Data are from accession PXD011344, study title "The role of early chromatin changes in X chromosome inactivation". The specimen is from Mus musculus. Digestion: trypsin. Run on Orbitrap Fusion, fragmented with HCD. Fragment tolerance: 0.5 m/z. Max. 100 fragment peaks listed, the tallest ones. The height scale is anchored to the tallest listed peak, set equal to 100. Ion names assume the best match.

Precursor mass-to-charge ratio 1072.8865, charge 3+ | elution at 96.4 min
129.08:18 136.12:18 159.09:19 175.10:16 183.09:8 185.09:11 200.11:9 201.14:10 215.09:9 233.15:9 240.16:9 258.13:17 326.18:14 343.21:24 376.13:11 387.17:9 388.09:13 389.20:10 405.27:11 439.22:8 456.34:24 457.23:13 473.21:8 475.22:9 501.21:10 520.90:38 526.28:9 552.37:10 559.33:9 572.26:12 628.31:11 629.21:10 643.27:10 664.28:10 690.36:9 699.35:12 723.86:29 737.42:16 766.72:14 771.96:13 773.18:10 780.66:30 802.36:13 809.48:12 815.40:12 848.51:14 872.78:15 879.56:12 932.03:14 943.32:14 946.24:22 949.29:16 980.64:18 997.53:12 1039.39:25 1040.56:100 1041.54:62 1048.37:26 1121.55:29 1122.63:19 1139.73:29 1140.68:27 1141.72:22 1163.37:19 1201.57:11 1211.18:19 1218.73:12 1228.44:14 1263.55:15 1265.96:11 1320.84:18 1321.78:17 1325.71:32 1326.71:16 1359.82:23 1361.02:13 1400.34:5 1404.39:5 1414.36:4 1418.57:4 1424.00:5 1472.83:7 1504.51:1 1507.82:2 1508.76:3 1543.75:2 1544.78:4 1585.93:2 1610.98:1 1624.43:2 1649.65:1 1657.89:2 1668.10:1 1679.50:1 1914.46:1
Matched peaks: 175.10 y1, 343.21 y3, 456.34 y4, 699.35 y6, 1040.56 y9, 520.90 y9++, 1139.73 y10, 1325.71 y11, 1472.83 y12, 1359.82 y24++, 1424.00 y25++, 1508.76 y27++, 201.14 b2, 258.13 b3, 848.51 b8, 1121.55 b10, 1218.73 b11, 780.66 b15++, 326.18 y3-NH3, 183.09 b2-H2O, 240.16 b3-H2O, 1201.57 b11-NH3, 771.96 b15-H2O++, 943.32 y16++ or y8, 159.09 imm. W, 1041.54 y9 M+1, 1140.68 y10 M+1, 1326.71 y11 M+1
Best candidate: ISGIKDFSWSPGGN(deam)IIAFWVPEDKDIPAR
Certainty: leaning
Observed mass: 3215.638 Da